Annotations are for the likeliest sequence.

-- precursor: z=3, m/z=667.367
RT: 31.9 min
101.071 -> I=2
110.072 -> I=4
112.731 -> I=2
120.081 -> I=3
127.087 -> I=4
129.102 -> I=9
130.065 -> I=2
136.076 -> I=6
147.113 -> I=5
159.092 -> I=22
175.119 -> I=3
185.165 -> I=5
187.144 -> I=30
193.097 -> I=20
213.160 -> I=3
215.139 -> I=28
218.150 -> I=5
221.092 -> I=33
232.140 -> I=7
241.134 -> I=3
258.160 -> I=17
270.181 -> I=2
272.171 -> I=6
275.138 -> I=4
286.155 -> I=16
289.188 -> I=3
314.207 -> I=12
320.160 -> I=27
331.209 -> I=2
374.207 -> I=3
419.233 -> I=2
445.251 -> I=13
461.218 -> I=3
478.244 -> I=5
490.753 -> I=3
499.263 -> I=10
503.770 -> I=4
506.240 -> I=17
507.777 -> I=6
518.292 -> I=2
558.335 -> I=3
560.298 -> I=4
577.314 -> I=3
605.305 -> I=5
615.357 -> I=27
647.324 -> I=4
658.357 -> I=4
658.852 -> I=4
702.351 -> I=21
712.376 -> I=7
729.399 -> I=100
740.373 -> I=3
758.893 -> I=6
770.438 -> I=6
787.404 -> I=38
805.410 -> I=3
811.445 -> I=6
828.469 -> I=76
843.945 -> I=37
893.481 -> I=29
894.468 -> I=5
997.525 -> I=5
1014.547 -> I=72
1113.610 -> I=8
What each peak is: 147.11 (y1+), 218.15 (y2+), 289.19 (y3+), 518.29 (y6+), 805.41 (y9+), 702.35 (y14++), 758.89 (y15++), 787.40 (y16++), 843.95 (y17++), 893.48 (y18++), 215.14 (b2+), 314.21 (b3+), 129.10 (y1-H2O+), 187.14 (a2+), 270.18 (VLG internal)
Possible sequences:
#1 TLVLGLPVRMDGTEGTAAAK (prob. 70%)
#2 TLVLGIPVRMDGTEGTAAAK (prob. 30%)
The I/L forms fit the peaks equally well.
Observed mass: 1999.079 Da
Another precursor seems to contribute: GYVWVNGINVGR, 2+, precursor 667.36. Ions: 175.12 (y1+), 221.09 (b2+), 232.14 (y2+), 320.16 (b3+), 331.21 (y3+), 445.25 (y4+), 506.24 (b4+), 558.34 (y5+), 605.31 (b5+), 615.36 (y6+), 729.40 (y7+), 828.47 (y8+), 1014.55 (y9+), 1113.61 (y10+)

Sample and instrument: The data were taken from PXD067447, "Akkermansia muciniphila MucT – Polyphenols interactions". Taxon: Akkermansia muciniphila ATCC BAA-835. Recorded for this sample: strain: MucT (ATCC BAA-835); material: cells; medium: basal medium; treatment: vehicle control; time: 21 h. The sample was digested using trypsin. Instrument: Orbitrap Exploris 480 (fragmentation by HCD).